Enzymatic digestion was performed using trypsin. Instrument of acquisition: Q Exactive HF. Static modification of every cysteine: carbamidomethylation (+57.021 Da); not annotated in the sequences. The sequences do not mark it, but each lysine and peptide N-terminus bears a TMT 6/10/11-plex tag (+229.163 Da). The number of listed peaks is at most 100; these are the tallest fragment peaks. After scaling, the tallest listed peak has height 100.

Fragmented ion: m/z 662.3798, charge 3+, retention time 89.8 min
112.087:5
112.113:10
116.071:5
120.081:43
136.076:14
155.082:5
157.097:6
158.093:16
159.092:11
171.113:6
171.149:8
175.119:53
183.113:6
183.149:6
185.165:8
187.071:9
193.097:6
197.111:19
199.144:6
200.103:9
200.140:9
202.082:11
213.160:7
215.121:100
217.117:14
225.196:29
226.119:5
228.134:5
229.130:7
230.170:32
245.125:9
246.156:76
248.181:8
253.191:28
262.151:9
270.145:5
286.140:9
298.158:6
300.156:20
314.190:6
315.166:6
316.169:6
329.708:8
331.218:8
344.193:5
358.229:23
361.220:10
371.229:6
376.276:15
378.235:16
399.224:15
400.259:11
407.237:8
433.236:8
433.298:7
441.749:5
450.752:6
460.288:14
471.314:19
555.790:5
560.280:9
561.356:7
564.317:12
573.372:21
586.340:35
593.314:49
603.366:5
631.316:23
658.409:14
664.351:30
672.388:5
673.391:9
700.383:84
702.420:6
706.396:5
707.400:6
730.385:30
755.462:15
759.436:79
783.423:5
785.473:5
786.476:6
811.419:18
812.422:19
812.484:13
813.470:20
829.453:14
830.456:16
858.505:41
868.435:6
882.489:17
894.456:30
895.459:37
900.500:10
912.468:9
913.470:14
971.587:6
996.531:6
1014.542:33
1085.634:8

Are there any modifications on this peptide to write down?
No, nothing to report.

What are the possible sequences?
* QLDNLSNLVGEIVVSR [near certain, 99%]

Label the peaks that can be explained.
112.087 imm R-NH3, 158.093 y1-NH3, 175.119 y1, 230.170 cleaved tag, 245.125 y2-NH3, 262.151 y2, 286.140 int. VGE, 300.156 int. GEI, 315.166 int. NLS, 344.193 y3-NH3, 358.229 b1, 361.220 y3, 399.224 int. LVGE, 460.288 y4, 471.314 b2, 573.372 y5, 586.340 b3, 672.388 a4, 700.383 b4, 702.420 y6, 759.436 y7, 785.473 a5, 813.470 b5, 858.505 y8, 882.489 b6-H2O, 900.500 b6, 971.587 y9, 996.531 b7-H2O, 1014.542 b7, 1085.634 y10

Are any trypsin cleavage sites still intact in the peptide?
It has none.